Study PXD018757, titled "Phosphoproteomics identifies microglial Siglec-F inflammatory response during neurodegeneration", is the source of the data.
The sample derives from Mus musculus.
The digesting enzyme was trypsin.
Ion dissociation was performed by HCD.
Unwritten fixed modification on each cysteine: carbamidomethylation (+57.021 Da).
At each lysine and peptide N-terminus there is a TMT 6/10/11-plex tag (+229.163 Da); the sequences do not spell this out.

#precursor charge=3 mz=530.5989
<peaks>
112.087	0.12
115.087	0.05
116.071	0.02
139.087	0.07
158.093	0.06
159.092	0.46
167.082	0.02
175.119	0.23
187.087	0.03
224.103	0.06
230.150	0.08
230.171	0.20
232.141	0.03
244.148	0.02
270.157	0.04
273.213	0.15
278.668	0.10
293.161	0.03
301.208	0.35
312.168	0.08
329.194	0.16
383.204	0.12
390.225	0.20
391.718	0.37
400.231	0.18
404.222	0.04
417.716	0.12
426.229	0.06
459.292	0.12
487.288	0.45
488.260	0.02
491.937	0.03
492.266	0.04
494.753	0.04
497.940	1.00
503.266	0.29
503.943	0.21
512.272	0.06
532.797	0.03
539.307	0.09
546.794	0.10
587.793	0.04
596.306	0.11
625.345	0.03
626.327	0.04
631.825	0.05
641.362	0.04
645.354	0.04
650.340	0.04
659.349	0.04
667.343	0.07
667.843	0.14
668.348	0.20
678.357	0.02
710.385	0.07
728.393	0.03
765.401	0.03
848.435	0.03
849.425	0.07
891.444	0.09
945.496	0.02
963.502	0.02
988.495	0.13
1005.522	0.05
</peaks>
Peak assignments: 175.119: y1 +R, 232.141: y2 +G, 329.194: y3 +P, 400.231: y4 +A, 278.668: y5^2 +R, 391.718: y7^2 +PE, 301.208: b1 +A, 487.288: b2 +W, 641.362: b4 +PG, 158.093: y1-NH3, 312.168: y3-NH3, 383.204: y4-NH3, 539.307: y5-NH3, 270.157: y5-NH3^2, 668.348: y6-NH3, 765.401: y7-NH3, 426.229: y8-H3PO4^2, 1005.522: y10-H3PO4, 503.266: y10-H3PO4^2, 596.306: y11-H3PO4^2, 710.385: b5-H3PO4, 546.794: b8-H3PO4^2, 659.349: b11-H3PO4^2, 273.213: a1, 459.292: a2, 497.940: p-H3PO4^3, 112.087: imm(R-NH3), 159.092: imm(W), 230.171: intact tag
Match: AWPGS[Phospho]PERAPGR [99%]
Modified residues: phosphorylation on S5
Chemical formula: C64[13C]4H106N20[15N]O21P
Theoretical neutral mass: 1588.7714 Da
Bond coverage: 9 of 11
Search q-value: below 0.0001
From protein: Voltage-dependent P/Q-type calcium channel subunit alpha-1A (Cacna1a, P97445)
Residues: 863-874
Measured neutral mass: 1588.775 Da